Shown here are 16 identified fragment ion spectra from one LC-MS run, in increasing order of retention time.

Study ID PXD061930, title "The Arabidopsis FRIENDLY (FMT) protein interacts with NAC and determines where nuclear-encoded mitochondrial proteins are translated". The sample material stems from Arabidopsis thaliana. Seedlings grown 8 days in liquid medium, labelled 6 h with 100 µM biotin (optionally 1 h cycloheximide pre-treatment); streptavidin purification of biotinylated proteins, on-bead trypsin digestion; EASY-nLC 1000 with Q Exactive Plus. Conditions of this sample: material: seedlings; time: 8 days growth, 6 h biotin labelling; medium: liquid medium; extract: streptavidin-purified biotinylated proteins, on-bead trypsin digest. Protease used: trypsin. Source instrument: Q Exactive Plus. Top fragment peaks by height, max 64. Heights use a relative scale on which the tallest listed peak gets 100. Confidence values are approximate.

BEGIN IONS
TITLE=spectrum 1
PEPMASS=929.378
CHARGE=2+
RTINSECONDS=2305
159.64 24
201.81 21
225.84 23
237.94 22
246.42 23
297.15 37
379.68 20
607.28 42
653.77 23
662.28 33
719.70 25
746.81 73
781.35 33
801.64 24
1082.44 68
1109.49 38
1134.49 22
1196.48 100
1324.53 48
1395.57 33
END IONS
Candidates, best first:
1. YSDPAQNGEDSSGSGGSSR, probability 90%
Modified residues: none | Cleavages seen: 7 of 18
Peak labels: 297.15 int(PAQ) | 607.28 y7 | 653.77 y14-H2O^2 | 662.28 b6 | 746.81 y16^2 | 781.35 y9 | 1082.44 y12 | 1196.48 y13 | 1324.53 y14 | 1395.57 y15

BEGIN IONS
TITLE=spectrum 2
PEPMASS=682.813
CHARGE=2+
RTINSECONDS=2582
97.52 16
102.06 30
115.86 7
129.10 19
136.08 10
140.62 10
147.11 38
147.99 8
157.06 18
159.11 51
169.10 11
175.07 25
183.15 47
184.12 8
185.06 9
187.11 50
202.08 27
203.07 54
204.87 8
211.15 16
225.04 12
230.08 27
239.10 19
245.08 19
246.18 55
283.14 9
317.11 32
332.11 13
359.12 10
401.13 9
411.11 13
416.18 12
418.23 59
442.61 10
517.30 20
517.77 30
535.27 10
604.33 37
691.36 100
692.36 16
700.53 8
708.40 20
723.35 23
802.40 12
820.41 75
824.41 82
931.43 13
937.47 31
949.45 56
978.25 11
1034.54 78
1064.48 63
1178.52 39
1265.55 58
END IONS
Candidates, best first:
1. VSNDEESSVGDVK, probability 99%
Modified residues: none | Cleavages seen: 11 of 12
Peak labels: 102.06 immonium E | 129.10 y1-H2O | 147.11 y1 | 157.06 int(SS-H2O) | 159.11 a2 | 169.10 b2-H2O | 175.07 int(SS) | 187.11 b2 | 202.08 int(SN) | 230.08 int(ND) | 245.08 int(DE) | 246.18 y2 | 283.14 b3-H2O | 317.11 int(SND) | 359.12 int(NDE) | 416.18 b4 | 418.23 y4 | 517.30 y5 | 604.33 y6 | 691.36 y7 | 802.40 y8-H2O | 820.41 y8 | 931.43 y9-H2O | 949.45 y9 | 1064.48 y10 | 1178.52 y11 | 1265.55 y12
Likely interfering peptide: SDEPITSTTTADK [z=2] - 203.07 b2 | 332.11 b3 | 535.27 y5 | 723.35 y7 | 824.41 y8 | 1034.54 y10

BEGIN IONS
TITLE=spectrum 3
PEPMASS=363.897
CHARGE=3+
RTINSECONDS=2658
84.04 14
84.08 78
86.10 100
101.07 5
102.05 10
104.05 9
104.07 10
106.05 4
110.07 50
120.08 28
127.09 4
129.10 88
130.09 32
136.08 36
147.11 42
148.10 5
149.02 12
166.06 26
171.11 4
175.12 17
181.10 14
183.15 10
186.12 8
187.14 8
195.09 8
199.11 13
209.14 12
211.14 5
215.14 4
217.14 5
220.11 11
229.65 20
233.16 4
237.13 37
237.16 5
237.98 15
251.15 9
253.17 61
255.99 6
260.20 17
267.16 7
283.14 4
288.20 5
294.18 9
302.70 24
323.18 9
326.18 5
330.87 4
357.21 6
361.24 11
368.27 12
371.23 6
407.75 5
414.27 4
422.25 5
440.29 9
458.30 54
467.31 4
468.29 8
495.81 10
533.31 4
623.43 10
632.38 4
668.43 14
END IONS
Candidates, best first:
1. VHGKPLPTIK, probability 99%
Modified residues: none | Cleavages seen: 7 of 9
Peak labels: 84.08 immonium K-NH3 | 86.10 immonium L/I | 110.07 immonium H | 129.10 y1-H2O | 130.09 y1-NH3 | 147.11 y1 | 209.14 a2 | 229.65 y4^2 | 237.13 b2 | 251.15 b5-H2O^2 | 260.20 y2 | 323.18 int(HGK) | 330.87 y9^3 | 361.24 y3 | 422.25 b4 | 440.29 y4-H2O | 458.30 y4 | 495.81 y9^2 | 668.43 y6

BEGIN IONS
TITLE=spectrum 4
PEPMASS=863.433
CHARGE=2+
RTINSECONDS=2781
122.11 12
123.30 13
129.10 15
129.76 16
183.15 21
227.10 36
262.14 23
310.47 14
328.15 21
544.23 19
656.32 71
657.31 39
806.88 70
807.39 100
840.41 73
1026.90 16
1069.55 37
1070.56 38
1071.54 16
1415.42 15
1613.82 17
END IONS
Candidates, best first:
1. IPETTDTKPSPPAEDK, probability 90%
Modified residues: none | Cleavages seen: 5 of 15
Peak labels: 129.10 y1-H2O | 183.15 a2 | 227.10 int(PE) | 262.14 y2 | 328.15 int(PET) | 544.23 int(PETTD) | 656.32 y6 | 657.31 b6 | 806.88 y15^2 | 807.39 y15^2 M+1 | 840.41 y8 | 1069.55 y10 | 1070.56 y10 M+1

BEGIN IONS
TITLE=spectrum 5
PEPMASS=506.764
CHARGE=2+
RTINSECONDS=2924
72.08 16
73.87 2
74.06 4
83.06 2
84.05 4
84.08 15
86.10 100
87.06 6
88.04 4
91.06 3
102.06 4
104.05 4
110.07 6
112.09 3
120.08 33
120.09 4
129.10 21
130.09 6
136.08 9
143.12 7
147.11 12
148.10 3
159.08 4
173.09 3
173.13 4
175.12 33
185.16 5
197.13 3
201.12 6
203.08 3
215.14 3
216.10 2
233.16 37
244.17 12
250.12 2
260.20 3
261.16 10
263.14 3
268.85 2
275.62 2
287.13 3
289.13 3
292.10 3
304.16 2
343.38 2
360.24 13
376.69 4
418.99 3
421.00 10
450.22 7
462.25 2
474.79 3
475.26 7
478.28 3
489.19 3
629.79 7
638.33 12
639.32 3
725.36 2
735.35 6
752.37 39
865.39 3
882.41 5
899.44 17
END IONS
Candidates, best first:
1. IFNYDGKR, probability 99%
Modified residues: none | Cleavages seen: 6 of 7
Peak labels: 84.08 immonium K-NH3 | 86.10 immonium L/I | 87.06 immonium N | 88.04 immonium D | 112.09 immonium R-NH3 | 120.08 immonium F | 136.08 immonium Y | 175.12 y1 | 233.16 a2 | 261.16 b2 | 360.24 y3 | 376.69 y6^2 | 450.22 y7^2 | 475.26 y4 | 638.33 y5 | 735.35 y6-NH3 | 752.37 y6 | 882.41 y7-NH3 | 899.44 y7

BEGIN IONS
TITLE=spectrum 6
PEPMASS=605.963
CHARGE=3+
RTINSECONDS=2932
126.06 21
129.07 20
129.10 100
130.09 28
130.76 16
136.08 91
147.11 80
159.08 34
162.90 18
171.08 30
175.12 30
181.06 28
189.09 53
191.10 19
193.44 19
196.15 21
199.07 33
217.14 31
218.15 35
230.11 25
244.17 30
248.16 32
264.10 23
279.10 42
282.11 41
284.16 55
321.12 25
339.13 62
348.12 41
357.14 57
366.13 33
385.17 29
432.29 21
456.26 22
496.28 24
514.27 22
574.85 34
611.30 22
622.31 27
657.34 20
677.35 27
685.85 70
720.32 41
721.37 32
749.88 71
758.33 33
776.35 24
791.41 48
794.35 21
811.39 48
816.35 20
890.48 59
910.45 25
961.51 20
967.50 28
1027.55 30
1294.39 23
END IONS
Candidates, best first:
1. ESTGAGANTHVETETLAK, probability 99%
Modified residues: none | Cleavages seen: 10 of 17
Peak labels: 129.10 y1-H2O | 130.09 y1-NH3 | 147.11 y1 | 189.09 a2 | 199.07 b2-H2O | 218.15 y2 | 230.11 int(TGA) | 357.14 b4-H2O | 432.29 y4 | 514.27 y9^2 | 657.34 y12^2 | 677.35 y13-NH3^2 | 685.85 y13^2 | 721.37 y14^2 | 749.88 y15^2 | 791.41 y7 | 890.48 y8 | 1027.55 y9

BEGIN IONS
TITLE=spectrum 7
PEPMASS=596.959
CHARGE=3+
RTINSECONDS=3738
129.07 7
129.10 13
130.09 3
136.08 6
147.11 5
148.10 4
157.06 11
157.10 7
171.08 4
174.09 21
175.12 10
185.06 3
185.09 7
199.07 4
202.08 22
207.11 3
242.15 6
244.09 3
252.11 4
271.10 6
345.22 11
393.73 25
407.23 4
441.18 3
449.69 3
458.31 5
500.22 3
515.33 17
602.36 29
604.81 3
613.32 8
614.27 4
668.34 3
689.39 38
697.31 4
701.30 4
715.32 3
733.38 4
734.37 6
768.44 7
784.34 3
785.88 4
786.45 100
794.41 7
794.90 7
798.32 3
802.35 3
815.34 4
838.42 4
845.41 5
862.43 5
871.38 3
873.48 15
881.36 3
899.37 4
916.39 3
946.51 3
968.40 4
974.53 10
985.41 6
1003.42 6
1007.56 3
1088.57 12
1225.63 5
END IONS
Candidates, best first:
1. NSSFQHNTSPSSGIGIR, probability 99%
Modified residues: none | Cleavages seen: 12 of 16
Peak labels: 157.10 int(SP-CO) | 174.09 a2 | 175.12 y1 | 185.06 b2-NH3 | 185.09 int(SP) | 202.08 b2 | 252.11 int(HN) | 271.10 b3-H2O | 345.22 y3 | 393.73 y8^2 | 449.69 b8-H2O^2 | 458.31 y4 | 500.22 int(SFQH) | 515.33 y5 | 602.36 y6 | 604.81 y12-NH3^2 | 613.32 y12^2 | 668.34 y13-H2O^2 | 689.39 y7 | 701.30 b6 | 768.44 y8-H2O | 785.88 y15-NH3^2 | 786.45 y8 | 794.41 y15^2 | 798.32 b7-NH3 | 815.34 b7 | 873.48 y9 | 899.37 b8-NH3 | 916.39 b8 | 974.53 y10 | 985.41 b9-H2O | 1003.42 b9 | 1088.57 y11 | 1225.63 y12

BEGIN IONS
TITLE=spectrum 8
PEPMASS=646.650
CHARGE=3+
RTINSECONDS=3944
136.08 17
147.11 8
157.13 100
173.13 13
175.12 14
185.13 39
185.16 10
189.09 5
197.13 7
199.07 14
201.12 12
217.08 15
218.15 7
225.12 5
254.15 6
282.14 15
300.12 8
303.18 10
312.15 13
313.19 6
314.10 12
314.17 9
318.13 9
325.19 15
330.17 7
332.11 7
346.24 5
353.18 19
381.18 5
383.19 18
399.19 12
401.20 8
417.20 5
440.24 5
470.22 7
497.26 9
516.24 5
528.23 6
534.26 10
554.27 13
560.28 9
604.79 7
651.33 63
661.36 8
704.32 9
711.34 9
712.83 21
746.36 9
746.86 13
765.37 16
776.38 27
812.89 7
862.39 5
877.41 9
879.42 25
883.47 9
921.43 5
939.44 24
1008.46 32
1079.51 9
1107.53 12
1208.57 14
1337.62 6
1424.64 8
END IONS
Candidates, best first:
1. AIESISETVENNPGGHQR, probability 99%
Modified residues: none | Cleavages seen: 16 of 17
Peak labels: 157.13 a2 | 173.13 int(SI-CO) | 175.12 y1 | 185.13 b2 | 189.09 int(ES-CO) | 199.07 int(ES-H2O) | 201.12 int(SI) | 217.08 int(ES) | 300.12 int(SET-H2O) | 303.18 y2 | 312.15 int(IES-H2O) | 314.17 b3 | 318.13 int(SET) | 330.17 int(IES) | 383.19 y7^2 | 401.20 b4 | 417.20 int(ESIS) | 440.24 y3 | 497.26 y4 | 554.27 y5 | 604.79 y11^2 | 651.33 y6 | 704.32 y13-NH3^2 | 712.83 y13^2 | 765.37 y7 | 812.89 y15^2 | 862.39 y8-NH3 | 877.41 y16^2 | 879.42 y8 | 1008.46 y9 | 1107.53 y10 | 1208.57 y11 | 1337.62 y12 | 1424.64 y13

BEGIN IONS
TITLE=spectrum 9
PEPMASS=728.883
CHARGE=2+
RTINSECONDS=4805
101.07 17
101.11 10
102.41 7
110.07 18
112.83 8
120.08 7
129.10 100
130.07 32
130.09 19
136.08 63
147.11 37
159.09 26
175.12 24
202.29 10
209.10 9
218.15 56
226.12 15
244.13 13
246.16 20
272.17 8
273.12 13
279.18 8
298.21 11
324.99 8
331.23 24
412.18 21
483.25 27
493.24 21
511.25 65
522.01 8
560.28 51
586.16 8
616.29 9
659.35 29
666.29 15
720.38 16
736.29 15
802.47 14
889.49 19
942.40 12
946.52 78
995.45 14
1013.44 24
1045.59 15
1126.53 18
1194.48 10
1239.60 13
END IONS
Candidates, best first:
1. [Gln->pyro-Glu]-QGDKVGSSEAALLAK, probability 99%
Modified residues: cyclisation to pyroglutamate on the N-terminus | Cleavages seen: 9 of 14
Peak labels: 101.07 immonium Q | 101.11 immonium K | 129.10 y1-H2O | 130.09 y1-NH3 | 147.11 y1 | 218.15 y2 | 244.13 int(DK) | 298.21 int(ALL) | 331.23 y3 | 412.18 b4 | 483.25 a5 | 493.24 b5-H2O | 511.25 b5 | 720.38 p-NH3^2 | 802.47 y8 | 889.49 y9 | 942.40 b10 | 946.52 y10 | 995.45 b11-H2O | 1013.44 b11 | 1045.59 y11 | 1126.53 b12 | 1239.60 b13

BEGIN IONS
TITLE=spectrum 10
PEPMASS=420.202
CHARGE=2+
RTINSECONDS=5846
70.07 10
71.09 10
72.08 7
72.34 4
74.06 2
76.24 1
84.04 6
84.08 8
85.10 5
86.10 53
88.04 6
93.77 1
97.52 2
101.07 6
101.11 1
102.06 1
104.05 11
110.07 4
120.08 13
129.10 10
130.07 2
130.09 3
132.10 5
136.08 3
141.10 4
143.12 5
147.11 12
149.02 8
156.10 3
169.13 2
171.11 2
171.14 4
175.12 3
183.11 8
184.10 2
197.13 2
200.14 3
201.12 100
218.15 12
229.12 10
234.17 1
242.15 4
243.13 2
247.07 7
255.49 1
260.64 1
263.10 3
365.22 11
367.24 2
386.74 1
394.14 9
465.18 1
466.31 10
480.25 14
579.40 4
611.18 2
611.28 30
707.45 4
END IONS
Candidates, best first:
1. DLMDFAK, probability 99%
Modified residues: none | Cleavages seen: 5 of 6
Peak labels: 84.08 immonium K-NH3 | 86.10 immonium L/I | 88.04 a1 | 101.11 immonium K | 104.05 immonium M | 120.08 immonium F | 129.10 y1-H2O | 130.09 y1-NH3 | 147.11 y1 | 200.14 y2-H2O | 201.12 a2 | 218.15 y2 | 229.12 b2 | 247.07 int(MD) | 263.10 int(DF) | 365.22 y3 | 394.14 int(MDF) | 465.18 int(MDFA) | 480.25 y4 | 611.28 y5

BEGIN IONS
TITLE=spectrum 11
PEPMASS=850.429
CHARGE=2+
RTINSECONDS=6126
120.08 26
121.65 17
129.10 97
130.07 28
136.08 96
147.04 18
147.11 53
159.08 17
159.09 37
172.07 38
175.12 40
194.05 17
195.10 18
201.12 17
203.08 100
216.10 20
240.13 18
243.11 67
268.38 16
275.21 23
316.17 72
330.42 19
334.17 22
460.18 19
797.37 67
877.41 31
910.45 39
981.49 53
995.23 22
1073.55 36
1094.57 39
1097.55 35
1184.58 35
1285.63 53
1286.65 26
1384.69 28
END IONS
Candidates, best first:
1. AMLVTSSQLASYDSVK, probability 90%
Modified residues: none | Cleavages seen: 6 of 15
Peak labels: 129.10 y1-H2O | 136.08 immonium Y | 147.11 y1 | 203.08 b2 | 316.17 b3 | 1097.55 y10 | 1184.58 y11 | 1285.63 y12 | 1384.69 y13

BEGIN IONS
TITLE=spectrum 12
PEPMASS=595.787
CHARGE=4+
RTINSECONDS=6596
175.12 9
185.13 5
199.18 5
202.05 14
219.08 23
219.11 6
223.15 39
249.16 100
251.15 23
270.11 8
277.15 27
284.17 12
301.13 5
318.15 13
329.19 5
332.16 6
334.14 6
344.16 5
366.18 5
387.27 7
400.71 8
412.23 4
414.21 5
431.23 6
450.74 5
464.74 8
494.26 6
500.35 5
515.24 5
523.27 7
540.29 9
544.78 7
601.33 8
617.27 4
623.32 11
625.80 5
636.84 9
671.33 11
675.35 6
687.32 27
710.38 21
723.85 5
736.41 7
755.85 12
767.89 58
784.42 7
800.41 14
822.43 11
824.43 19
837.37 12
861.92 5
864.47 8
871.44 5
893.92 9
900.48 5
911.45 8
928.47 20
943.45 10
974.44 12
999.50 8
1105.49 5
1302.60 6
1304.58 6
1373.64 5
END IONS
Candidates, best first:
1. YLAM[Oxidation]VLYHAGDMAGAIM[Oxidation]QQHK, probability 99%
Modified residues: oxidation on M4 and oxidation on M17 | Cleavages seen: 16 of 20
Peak labels: 185.13 int(LA) | 219.08 int(AM[Oxidation]) | 249.16 a2 | 277.15 b2 | 284.17 y2 | 301.13 int(YH) | 318.15 int(AM[Oxidation]V) | 332.16 int(LAM[Oxidation]) | 344.16 y5^2 | 400.71 y6^2 | 412.23 y3 | 414.21 int(LYH) | 431.23 b4-CH4SO | 464.74 y8^2 | 523.27 y4-NH3 | 540.29 y4 | 623.32 y5-CH4SO | 625.80 b11^2 | 687.32 y5 | 723.85 y14-CH4SO^2 | 736.41 y6-CH4SO | 755.85 y14^2 | 800.41 y6 | 837.37 y15^2 | 861.92 y16-CH4SO^2 | 864.47 y8-CH4SO | 871.44 y7 | 893.92 y16^2 | 911.45 y8-NH3 | 928.47 y8 | 943.45 y17^2 | 999.50 y9 | 1302.60 y12 | 1373.64 y13

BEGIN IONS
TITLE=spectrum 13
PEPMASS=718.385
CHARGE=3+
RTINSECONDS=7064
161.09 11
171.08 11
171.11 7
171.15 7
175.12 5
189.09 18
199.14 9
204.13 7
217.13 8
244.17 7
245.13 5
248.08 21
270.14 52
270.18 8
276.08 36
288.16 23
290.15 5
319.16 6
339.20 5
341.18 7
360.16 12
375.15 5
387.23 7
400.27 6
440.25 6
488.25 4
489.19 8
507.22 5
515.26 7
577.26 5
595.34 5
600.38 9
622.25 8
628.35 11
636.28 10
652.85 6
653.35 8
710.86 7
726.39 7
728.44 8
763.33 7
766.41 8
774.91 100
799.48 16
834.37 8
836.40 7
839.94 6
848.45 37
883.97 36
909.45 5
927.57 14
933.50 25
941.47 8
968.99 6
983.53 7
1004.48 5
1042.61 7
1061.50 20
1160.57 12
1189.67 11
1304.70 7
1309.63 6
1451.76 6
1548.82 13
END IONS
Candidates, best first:
1. TSVVAFPFDFDKAQSIRPK, probability 99%
Modified residues: none | Cleavages seen: 15 of 18
Peak labels: 161.09 a2 | 171.08 b2-H2O | 171.11 int(VA) | 171.15 int(VV-CO) | 189.09 b2 | 199.14 int(VV) | 217.13 int(FP-CO) | 244.17 y2 | 245.13 int(FP) | 270.14 b3-H2O | 270.18 int(VVA) | 288.16 b3 | 360.16 int(PFD) | 387.23 b4 | 400.27 y3 | 440.25 b5-H2O | 507.22 int(FPFD) | 595.34 y10^2 | 600.38 y5 | 622.25 int(PFDFD) | 652.85 y11^2 | 726.39 y12^2 | 728.44 y6 | 766.41 y13-NH3^2 | 774.91 y13^2 | 799.48 y7 | 848.45 y14^2 | 883.97 y15^2 | 927.57 y8 | 933.50 y16^2 | 1042.61 y9 | 1189.67 y10 | 1304.70 y11 | 1451.76 y12 | 1548.82 y13

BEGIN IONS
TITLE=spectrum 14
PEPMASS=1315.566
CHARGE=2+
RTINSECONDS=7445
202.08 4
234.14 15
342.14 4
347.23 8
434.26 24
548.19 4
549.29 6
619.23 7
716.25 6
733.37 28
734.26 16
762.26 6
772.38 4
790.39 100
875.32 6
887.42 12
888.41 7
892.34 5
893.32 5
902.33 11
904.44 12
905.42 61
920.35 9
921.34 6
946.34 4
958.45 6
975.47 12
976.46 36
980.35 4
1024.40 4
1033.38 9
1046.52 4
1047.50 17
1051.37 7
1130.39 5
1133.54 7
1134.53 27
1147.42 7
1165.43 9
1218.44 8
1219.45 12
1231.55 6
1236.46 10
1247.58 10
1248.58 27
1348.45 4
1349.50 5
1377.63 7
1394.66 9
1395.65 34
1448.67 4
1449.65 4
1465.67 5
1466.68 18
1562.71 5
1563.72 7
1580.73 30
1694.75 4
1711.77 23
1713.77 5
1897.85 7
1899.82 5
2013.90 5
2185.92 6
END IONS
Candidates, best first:
1. ASGGSSGDDWMNAFNSAANGPSDSLSK, probability 90%
Modified residues: none | Cleavages seen: 17 of 26
Peak labels: 202.08 int(NS) | 234.14 y2 | 342.14 b5-H2O | 347.23 y3 | 434.26 y4 | 549.29 y5 | 619.23 b8 | 716.25 b9-H2O | 733.37 y7 | 734.26 b9 | 772.38 y8-H2O | 790.39 y8 | 887.42 y9-NH3 | 892.34 a10 | 902.33 b10-H2O | 904.44 y9 | 920.35 b10 | 958.45 y10-NH3 | 975.47 y10 | 1033.38 b11-H2O | 1046.52 y11 | 1051.37 b11 | 1133.54 y12 | 1147.42 b12-H2O | 1165.43 b12 | 1218.44 b13-H2O | 1219.45 b13-NH3 | 1236.46 b13 | 1247.58 y13 | 1377.63 y14-NH3 | 1394.66 y14 | 1448.67 y15-NH3 | 1465.67 y15 | 1562.71 y16-NH3 | 1563.72 y16-NH3 M+1

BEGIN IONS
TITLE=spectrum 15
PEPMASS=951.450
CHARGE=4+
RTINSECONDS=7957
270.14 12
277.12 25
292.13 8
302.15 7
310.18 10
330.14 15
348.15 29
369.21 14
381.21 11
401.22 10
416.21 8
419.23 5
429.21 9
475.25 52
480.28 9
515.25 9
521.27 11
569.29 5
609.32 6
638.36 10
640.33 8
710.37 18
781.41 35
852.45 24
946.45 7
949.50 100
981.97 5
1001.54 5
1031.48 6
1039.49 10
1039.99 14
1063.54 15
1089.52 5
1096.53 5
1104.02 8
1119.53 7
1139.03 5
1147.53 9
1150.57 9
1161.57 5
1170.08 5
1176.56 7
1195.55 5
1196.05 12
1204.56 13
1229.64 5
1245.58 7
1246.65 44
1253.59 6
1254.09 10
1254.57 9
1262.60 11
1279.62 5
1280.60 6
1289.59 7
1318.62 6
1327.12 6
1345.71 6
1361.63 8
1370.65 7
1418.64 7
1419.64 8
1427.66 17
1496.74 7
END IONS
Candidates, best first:
1. EFAVGNVETHFIEHHKSDLFADESNPAATEVAYK, probability 90%
Modified residues: none | Cleavages seen: 16 of 33
Peak labels: 277.12 b2 | 310.18 y2 | 330.14 b3-H2O | 348.15 b3 | 381.21 y3 | 429.21 b4-H2O | 475.25 y9^2 | 480.28 y4 | 569.29 int(PAATEV) | 609.32 y5 | 710.37 y6 | 781.41 y7 | 852.45 y8 | 949.50 y9 | 981.97 b17^2 | 1039.49 b18^2 | 1039.99 b18^2 M+1 | 1063.54 y10 | 1119.53 y30^3 | 1150.57 y11 | 1253.59 b22-H2O^2 | 1254.09 b22-NH3^2 | 1262.60 b22^2 | 1279.62 y12 | 1327.12 b23^2 | 1361.63 b24-H2O^2 | 1370.65 b24^2 | 1418.64 b25-H2O^2 | 1427.66 b25^2

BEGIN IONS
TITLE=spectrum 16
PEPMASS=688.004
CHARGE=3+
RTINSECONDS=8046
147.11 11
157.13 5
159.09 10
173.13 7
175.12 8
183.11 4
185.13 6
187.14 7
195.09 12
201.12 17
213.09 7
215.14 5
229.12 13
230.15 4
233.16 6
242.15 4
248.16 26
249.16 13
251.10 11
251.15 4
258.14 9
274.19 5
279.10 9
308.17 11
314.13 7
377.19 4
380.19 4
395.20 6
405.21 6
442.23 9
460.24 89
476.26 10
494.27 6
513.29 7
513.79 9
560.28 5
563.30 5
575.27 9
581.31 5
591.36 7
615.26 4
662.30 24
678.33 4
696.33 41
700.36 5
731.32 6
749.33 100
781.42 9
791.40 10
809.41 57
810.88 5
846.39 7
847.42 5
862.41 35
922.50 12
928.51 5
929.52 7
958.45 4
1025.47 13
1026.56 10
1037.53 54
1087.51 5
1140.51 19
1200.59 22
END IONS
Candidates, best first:
1. GHLSVSDLLDYISSDPDTK, probability 99%
Modified residues: none | Cleavages seen: 16 of 18
Peak labels: 147.11 y1 | 173.13 int(LS-CO) | 183.11 int(LS-H2O) | 195.09 b2 | 201.12 int(LS) | 213.09 int(DP) | 229.12 int(DL) | 230.15 y2-H2O | 248.16 y2 | 251.10 int(DY-CO) | 251.15 int(HL) | 279.10 int(DY) | 308.17 b3 | 314.13 int(PDT) | 377.19 b4-H2O | 395.20 b4 | 405.21 b8^2 | 442.23 y4-H2O | 460.24 y4 | 476.26 b5-H2O | 494.27 b5 | 563.30 b6-H2O | 575.27 y5 | 581.31 b6 | 662.30 y6 | 696.33 b7 | 731.32 y7-H2O | 749.33 y7 | 781.42 a8 | 791.40 b8-H2O | 809.41 b8 | 862.41 y8 | 922.50 b9 | 958.45 b18^2 | 1025.47 y9 | 1037.53 b10 | 1140.51 y10 | 1200.59 b11